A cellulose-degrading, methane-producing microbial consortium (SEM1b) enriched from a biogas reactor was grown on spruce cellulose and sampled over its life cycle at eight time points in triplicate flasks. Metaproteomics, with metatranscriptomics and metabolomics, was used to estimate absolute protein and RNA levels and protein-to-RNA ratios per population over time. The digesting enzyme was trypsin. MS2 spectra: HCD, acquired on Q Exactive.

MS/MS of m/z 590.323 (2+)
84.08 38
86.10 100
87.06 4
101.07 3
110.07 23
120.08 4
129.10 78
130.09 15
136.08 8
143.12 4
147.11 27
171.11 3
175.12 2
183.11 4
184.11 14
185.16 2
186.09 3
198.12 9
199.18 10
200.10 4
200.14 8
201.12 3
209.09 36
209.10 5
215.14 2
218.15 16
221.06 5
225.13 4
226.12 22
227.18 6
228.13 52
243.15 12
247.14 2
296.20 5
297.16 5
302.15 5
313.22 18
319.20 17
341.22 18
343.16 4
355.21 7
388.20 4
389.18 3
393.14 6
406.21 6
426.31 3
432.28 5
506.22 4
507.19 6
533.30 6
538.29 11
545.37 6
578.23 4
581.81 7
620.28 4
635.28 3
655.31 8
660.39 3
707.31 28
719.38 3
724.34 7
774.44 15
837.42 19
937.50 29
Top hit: NKYNDLLTAK
Conf.: 99%
Modifications: none | Elemental formula: C52H86N14O17 | Bond coverage: 9 of 9 | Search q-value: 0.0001 | From protein: Outer membrane efflux protein (Cthe_1764, A3DGA6) | Taxon: Acetivibrio thermocellus | Observed mass: 1178.631 Da | Residues the ladder does not order: none
Annotated peaks:
84.08 38 Imm-K-17
86.10 100 Imm-L/I
87.06 4 a1
101.07 3 ?
110.07 23 ?
120.08 4 ?
129.10 78 y1-18
130.09 15 y1-17
136.08 8 Imm-Y
143.12 4 ?
147.11 27 y1
171.11 3 ?
175.12 2 ?
183.11 4 ?
184.11 14 ?
185.16 2 ?
186.09 3 ?
198.12 9 ?
199.18 10 ?
200.10 4 ?
200.14 8 y2-18
201.12 3 y2-17
209.09 36 ?
209.10 5 ?
215.14 2 ?
218.15 16 y2
221.06 5 ?
225.13 4 b2-18
226.12 22 b2-17
227.18 6 ?
228.13 52 ?
243.15 12 b2
247.14 2 ?
296.20 5 ?
297.16 5 ?
302.15 5 ?
313.22 18 ?
319.20 17 y3
341.22 18 ?
343.16 4 NDL internal
355.21 7 ?
388.20 4 b3-18
389.18 3 b3-17
393.14 6 YND internal
406.21 6 b3
426.31 3 ?
432.28 5 y4
506.22 4 YNDL internal
507.19 6 ?
533.30 6 y9^2
538.29 11 ?
545.37 6 y5
578.23 4 ?
581.81 7 prec-17^2
620.28 4 ?
635.28 3 b5
655.31 8 ?
660.39 3 y6
707.31 28 ?
719.38 3 ?
724.34 7 ?
774.44 15 y7
837.42 19 ?
937.50 29 y8